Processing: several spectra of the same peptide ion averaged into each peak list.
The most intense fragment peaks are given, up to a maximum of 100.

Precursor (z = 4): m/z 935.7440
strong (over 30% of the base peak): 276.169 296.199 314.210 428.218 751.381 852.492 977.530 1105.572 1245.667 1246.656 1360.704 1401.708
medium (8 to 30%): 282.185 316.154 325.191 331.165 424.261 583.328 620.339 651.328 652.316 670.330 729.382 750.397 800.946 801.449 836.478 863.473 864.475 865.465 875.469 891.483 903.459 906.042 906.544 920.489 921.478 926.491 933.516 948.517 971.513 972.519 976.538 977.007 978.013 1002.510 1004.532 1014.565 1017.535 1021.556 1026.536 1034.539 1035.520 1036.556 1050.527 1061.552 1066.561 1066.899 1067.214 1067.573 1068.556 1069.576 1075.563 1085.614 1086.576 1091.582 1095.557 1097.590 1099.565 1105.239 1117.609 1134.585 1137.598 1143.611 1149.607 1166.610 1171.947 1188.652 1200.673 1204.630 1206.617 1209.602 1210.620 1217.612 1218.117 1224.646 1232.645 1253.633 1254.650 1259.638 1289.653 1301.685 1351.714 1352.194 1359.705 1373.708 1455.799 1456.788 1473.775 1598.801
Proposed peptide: LLSLDGPTGALTHGTFTDLLDKLNPGDLLVFNN(deam)TR (85%) or LLSLDGPTGALTHGTFTDLLDKLNPGDLLVFN(deam)NTR (10%)
Formula: C167H267N43O54
Theoretical neutral mass: 3738.9469 Da
Share of listed intensity explained: 39%
Stretches of unproven order: G6-L11, T12-H13, G14-D21, G26-D27, F31-N33, T34-R35
Peak labels (best match): 276.169 is y2; 652.316 is y5; 751.381 is y6; 864.475 is y7; 977.530 is y8; 1149.607 is y10; 1246.656 is y11; 1360.704 is y12; 1473.775 is y13; 801.449 is y14^2; 1232.645 is y22^2; 1351.714 is y24^2; 1066.899 is y30^3; 1105.239 is y31^3; 1171.947 is y33^3; 314.210 is b3; 1075.563 is y9-NH3; 1455.799 is y13-H2O; 1456.788 is y13-NH3; 296.199 is b3-H2O; 836.478 is b9-H2O; 1373.708 is b27-NH3^2; 316.154 is int(SLD); 325.191 is int(LNP); 865.465 is y7+i; 1105.572 is y31^3+i; 1352.194 is y24^2+i

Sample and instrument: In terms of species, the sample is from Escherichia coli. Note that fragmentation was by HCD.